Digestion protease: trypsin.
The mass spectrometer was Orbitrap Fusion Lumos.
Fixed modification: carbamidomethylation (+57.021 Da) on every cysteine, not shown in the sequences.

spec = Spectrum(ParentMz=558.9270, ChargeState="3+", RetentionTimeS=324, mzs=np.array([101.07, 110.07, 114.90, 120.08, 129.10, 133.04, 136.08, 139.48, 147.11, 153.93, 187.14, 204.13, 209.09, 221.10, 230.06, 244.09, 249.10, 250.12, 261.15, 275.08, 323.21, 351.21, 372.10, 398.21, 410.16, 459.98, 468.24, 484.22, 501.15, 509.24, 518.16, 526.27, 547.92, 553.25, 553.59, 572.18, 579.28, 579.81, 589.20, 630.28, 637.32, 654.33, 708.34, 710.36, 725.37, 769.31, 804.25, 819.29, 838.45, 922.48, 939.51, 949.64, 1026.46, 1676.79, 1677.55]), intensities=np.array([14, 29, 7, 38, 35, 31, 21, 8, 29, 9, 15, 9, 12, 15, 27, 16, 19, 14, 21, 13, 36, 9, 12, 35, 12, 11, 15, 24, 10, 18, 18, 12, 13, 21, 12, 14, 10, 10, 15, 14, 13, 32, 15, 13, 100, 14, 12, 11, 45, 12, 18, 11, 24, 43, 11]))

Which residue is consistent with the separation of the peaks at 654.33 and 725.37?
The residue mass of alanine (A) is 71.04, which matches the gap of 71.04.

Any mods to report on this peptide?
No reportable modification.

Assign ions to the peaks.
y1: 147.11
y2: 261.15
y3: 398.21
y4: 526.27
y5: 654.33
y6: 725.37
y7: 838.45
y8: 939.51
b2: 275.08
b4: 518.16
b5: 589.20
y1-H2O: 129.10
y4-NH3: 509.24
y6-NH3: 708.34
b3-NH3: 372.10
b5-NH3: 572.18
a1: 133.04
precursor-NH3 3+: 553.25
NE internal: 244.09
Imm-Q: 101.07
Imm-H: 110.07
Imm-F: 120.08

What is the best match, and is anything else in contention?
CNNEAFTLAQQHNK, probability 0.99

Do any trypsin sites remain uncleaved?
No.